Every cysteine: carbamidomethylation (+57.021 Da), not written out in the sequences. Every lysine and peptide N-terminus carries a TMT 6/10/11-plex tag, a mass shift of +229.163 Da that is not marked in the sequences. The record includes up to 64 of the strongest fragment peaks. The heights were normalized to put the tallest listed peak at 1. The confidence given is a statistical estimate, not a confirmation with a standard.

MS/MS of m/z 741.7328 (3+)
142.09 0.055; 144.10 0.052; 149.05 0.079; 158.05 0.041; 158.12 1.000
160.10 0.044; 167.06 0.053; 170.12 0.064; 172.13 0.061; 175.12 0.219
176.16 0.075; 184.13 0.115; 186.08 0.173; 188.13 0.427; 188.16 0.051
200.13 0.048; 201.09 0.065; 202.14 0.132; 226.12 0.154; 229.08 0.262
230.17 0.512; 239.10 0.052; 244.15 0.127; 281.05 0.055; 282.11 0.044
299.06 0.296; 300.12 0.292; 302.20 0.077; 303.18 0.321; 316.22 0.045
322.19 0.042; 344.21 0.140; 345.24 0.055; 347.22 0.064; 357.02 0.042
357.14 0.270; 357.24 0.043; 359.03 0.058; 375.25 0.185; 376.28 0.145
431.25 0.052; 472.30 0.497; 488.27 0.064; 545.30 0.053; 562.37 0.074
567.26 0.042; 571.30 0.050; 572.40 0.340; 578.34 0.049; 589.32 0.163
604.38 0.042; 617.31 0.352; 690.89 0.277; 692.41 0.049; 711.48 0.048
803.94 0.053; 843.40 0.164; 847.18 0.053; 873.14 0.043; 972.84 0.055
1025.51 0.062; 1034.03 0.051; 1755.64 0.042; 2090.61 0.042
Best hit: NSGEPEPQPDSQRPVK
Estimated confidence: very high, 99%
Modified residues: only the fixed ones | Backbone bonds with an ion: 9 of 15 | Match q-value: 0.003 | Protein match: PHD finger protein 3 (Phf3, B2RQG2) | Taxon: Mus musculus | Measured neutral mass: 2222.177 Da | Stretches of unproven order: P5-E6, P7-Q8, P9-D10, S11-R13, P14-V15
Peak identities: y1 +K at 376.28 | y3 +PV at 572.40 | y6²⁺ +SQR at 472.30 | y8²⁺ +PD at 578.34 | y10²⁺ +PQ at 690.89 | y12²⁺ +PE at 803.94 | b1 +N at 344.21 | b2 +S at 431.25 | b3 +G at 488.27 | b4 +E at 617.31 | b6 +PE at 843.40 | y4-NH3 at 711.48 | a1 at 316.22 | a4 at 589.32 | internal PDS-H2O at 282.11 | internal PDS at 300.12 | intact tag at 230.17

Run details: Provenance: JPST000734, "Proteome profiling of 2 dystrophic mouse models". The sample was sourced from Mus musculus. The sample: strain: C57BL/6 background; material: tibialis anterior muscle; health: mixed: healthy and Duchenne muscular dystrophy models; time: 80 weeks of age; multiplexed genotypes: wild type, mdx, mdx52 (3 mice each); fraction: IEF fraction 61. Proteins were digested with trypsin. Spectra were acquired by HCD fragmentation; the instrument was Q Exactive.